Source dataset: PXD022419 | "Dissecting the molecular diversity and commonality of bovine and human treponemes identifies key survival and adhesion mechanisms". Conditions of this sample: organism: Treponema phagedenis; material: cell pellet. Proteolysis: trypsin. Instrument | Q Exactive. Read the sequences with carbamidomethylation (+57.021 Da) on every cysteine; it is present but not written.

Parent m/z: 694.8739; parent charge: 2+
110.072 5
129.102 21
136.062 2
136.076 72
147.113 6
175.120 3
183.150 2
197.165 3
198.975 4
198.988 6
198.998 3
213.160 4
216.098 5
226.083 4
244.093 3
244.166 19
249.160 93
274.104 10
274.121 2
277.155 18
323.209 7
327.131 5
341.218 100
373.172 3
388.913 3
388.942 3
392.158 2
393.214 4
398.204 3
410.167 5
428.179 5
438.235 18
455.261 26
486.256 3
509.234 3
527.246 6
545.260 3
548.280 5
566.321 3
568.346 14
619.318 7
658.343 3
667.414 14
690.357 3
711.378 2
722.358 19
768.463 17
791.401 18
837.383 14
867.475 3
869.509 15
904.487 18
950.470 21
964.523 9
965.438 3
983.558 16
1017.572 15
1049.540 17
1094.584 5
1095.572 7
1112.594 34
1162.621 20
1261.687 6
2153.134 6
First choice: YIENTTVINPPK
Posterior probability: 0.99
Also possible: n/a
Modifications: none
Calculated mass: 1387.7347 Da
Precursor error: -1.1 ppm
Bond coverage: 10 of 11
Measured neutral mass: 1387.733 Da
Order not fixed by the main ion series: Y1-I2
Fragment ions: y3+ = 341.218, a2+ = 249.160, Imm-Y = 136.076, y10+ = 1112.594, y4+ = 455.261, y1-H2O+ = 129.102, y2+ = 244.166, b2+ = 277.155, y4-NH3+ = 438.235, y7+ = 768.463, y9+ = 983.558, y8+ = 869.509, y5+ = 568.346, y6+ = 667.414, y10-NH3+ = 1095.572, y3-H2O+ = 323.209, y1+ = 147.113, y10-H2O+ = 1094.584, int(NT) = 216.098, int(VI) = 213.160, int(EN-H2O) = 226.083, int(EN) = 244.093
Probable co-eluting peptide: SDAVLITAAGTSQR, charge 2, m/z 695.37; its peaks: y1+ = 175.120, b3+ = 274.104, b4+ = 373.172, b5+ = 486.256, y5+ = 548.280, y6+ = 619.318, y7+ = 690.357, y8+ = 791.401, y9+ = 904.487, y10+ = 1017.572